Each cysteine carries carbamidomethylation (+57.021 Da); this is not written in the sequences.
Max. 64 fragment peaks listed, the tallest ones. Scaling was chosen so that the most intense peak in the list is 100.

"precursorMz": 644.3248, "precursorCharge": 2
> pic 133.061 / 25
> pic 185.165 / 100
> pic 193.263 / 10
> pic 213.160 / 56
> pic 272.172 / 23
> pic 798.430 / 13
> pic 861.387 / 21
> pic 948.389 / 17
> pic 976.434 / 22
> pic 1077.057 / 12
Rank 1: VLVDGPSTEENK
Confidence: fairly high
Modified residues: none; Formula: C54H90N14O22; Mass error: -0.3 ppm; Bond coverage: 3 of 11
Annotated peaks: a2 185.165, b2 213.160, y8 861.387, y9 976.434

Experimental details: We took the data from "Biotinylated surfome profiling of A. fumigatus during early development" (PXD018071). The sample was sourced from Aspergillus fumigatus CEA10. Surface proteins of Aspergillus fumigatus were labelled with Sulfo-NHS-LC-Biotin at several developmental stages (dormant conidia, swollen conidia, germlings, hyphae). Biotinylated samples were compared with non-biotinylated controls, and PBS and SDS extracts were analysed separately. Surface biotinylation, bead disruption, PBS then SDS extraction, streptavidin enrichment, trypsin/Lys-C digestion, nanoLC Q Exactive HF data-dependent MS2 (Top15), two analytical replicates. Conditions of this sample: strain: CEA10; extract: SDS buffer extract. Proteins were cut into peptides with trypsin. Spectrometer: Q Exactive HF.